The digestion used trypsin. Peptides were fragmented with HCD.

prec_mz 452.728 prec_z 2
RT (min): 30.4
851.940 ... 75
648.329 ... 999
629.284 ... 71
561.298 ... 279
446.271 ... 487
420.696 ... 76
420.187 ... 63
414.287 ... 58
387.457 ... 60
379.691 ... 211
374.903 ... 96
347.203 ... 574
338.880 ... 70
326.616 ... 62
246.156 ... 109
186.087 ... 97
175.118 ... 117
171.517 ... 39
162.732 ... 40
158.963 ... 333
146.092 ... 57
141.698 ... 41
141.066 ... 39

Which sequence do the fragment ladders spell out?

The precursor appears at m/z 452.728 with charge 2+; its neutral mass is 903.441 Da.

Here is the y series, read from the C-terminus and starting from water plus a proton (19.018):
y1 175.118: +156.100 = R
y2 246.156: +71.038 = A
y3 347.203: +101.047 = T
y4 446.271: +99.068 = V
y5 561.298: +115.027 = D
y6 648.329: +87.031 = S
From the last y ion up to MH+: 256.12 = tentatively Q + Q

Sequence with mass gaps: (256.12 Da)SDVTAR.

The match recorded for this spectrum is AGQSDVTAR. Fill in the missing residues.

AGQ weighs 256.117, for the gap of 256.12.
Calculated mass 903.441 Da; observed 903.441 Da.

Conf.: very strong, 99%
Labelled peaks: 648.33 (y6+); 347.20 (y3+); 446.27 (y4+); 561.30 (y5+); 379.69 (y7-H2O++); 175.12 (y1+); 246.16 (y2+); 186.09 (int. GQ)